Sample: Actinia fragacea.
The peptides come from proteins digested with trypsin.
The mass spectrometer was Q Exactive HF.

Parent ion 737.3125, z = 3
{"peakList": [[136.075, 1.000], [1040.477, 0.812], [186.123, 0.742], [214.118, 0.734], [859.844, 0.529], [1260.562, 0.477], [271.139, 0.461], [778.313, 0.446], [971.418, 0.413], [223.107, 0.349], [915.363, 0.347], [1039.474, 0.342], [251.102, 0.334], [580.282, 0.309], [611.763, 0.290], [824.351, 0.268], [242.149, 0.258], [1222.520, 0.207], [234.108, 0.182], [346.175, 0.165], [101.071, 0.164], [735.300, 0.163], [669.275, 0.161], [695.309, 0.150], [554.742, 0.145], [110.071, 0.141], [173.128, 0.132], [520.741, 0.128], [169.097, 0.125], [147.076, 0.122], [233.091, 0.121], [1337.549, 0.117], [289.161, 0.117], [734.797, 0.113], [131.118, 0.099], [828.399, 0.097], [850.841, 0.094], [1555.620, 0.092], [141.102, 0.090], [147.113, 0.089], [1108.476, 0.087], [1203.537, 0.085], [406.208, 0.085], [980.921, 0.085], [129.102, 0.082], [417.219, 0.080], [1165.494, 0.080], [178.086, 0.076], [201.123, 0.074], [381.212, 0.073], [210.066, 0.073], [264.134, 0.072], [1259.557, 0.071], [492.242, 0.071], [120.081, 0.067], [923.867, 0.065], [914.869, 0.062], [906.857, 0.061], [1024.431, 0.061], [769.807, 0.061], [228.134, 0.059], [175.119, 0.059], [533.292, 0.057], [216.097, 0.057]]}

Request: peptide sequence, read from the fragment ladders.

Converting the precursor at m/z 737.3125 (3+) to neutral mass gives 2208.916 Da.

y ions in order from the C-terminus, measured from water plus a proton (19.018):
y1 175.119: +156.101 = R
y? 289.161: +114.042 = maybe N, or G + G
y? 417.219: +128.058 = Q
y? 580.282: +163.063 = Y
y? 695.309: +115.027 = D
y? 824.351: +129.042 = E
y? 971.418: +147.067 = F
y? 1108.476: +137.058 = H
y? 1165.494: +57.018 = G
y? 1222.520: +57.026 = G
y? 1337.549: +115.029 = D
y? 1555.620: +218.071 = a gap that may be A + M(+15.99), or M + S (this step gives no order)
Mass difference, last y ion to MH+: 654.30 = an unresolved gap

From these steps alone: [654.30][218.071]DGGHFEDYQ[114.042]R.

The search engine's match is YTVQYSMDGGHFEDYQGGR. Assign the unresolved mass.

Gap 654.30 -> YTVQY (654.301)
Gap 218.071 -> SM (218.073)
Gap 114.042 -> GG (114.043)
The peptide's calculated mass is 2208.917 Da.

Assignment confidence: confident, 99%
Fragment annotation: 136.08 is imm Y | 859.84 is y(15)²⁺ | 778.31 is y(14)²⁺ | 971.42 is y(8) | 223.11 is internal YS-CO | 915.36 is y(16)-NH3²⁺ | 251.10 is internal YS | 580.28 is y(5) | 611.76 is y(11)²⁺ | 824.35 is y(7) | 1222.52 is y(11) | 346.18 is b(3)-H2O | 101.07 is imm Q | 735.30 is y(13)²⁺ 13C | 669.28 is y(12)²⁺ | 695.31 is y(6) | 554.74 is y(9)²⁺ | 110.07 is imm H | 173.13 is internal TV-CO | 233.09 is internal YS-H2O | 1337.55 is y(12) | 289.16 is y(3) | 734.80 is y(13)²⁺ | 850.84 is y(15)-H2O²⁺ | 1555.62 is y(14) | 1108.48 is y(9) | 417.22 is y(4) | 1165.49 is y(10) | 201.12 is internal TV | 492.24 is b(4) | 120.08 is imm F | 923.87 is y(16)²⁺ | 914.87 is y(16)-H2O²⁺ | 769.81 is y(14)-NH3²⁺ | 228.13 is internal VQ | 175.12 is y(1)